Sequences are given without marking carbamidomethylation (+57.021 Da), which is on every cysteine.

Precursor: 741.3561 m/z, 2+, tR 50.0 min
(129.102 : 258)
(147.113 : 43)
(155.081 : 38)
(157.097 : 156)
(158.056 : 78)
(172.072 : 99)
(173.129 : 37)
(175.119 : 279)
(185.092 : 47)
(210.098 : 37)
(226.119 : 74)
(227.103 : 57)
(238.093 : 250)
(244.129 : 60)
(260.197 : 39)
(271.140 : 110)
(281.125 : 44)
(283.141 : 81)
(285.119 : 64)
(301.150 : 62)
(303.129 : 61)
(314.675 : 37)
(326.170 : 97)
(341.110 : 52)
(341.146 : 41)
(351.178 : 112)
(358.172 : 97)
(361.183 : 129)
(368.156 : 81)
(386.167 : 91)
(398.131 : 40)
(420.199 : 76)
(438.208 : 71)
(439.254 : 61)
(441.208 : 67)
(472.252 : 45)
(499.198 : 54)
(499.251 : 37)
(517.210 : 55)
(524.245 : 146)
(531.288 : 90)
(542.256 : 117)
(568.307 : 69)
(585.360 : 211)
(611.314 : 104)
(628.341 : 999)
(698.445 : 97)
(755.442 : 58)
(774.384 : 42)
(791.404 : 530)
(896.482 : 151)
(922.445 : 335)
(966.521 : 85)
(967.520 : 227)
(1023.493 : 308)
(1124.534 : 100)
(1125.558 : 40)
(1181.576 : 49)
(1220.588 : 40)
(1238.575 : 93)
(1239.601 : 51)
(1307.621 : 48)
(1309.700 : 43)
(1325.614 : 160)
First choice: (carb)-LSGGTTMYPGIADR
Est. probability: 99%
PTMs: carbamylation on the N-terminus
Elemental formula: C62H100N18O22S
Calculated monoisotopic mass: 1480.6980 Da
Share of listed intensity explained: 57%
Backbone bonds with an ion: 11 of 13
Measured neutral mass: 1480.698 Da
Stretches of unproven order: G10-I11, A12-D13
What each peak is:
175.119 y1
361.183 y3
531.288 y5
628.341 y6
791.404 y7
922.445 y8
1023.493 y9
1124.534 y10
1238.575 y12
1325.614 y13
157.097 b1
244.129 b2
301.150 b3
358.172 b4
611.314 y6-NH3
774.384 y7-NH3
226.119 b2-H2O
283.141 b3-H2O
441.208 b5-H2O
542.256 b6-H2O
129.102 a1
155.081 internal-PG
303.129 internal-SGGT

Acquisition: The sample material stems from Homo sapiens. The sample: clinical group: histologically normal; time: adult; material: monocytes; extract: basic reversed-phase peptide fractionation; method: basic reversed-phase fractionation, LTQ Orbitrap Elite; fraction: 10. Dissociation method: HCD.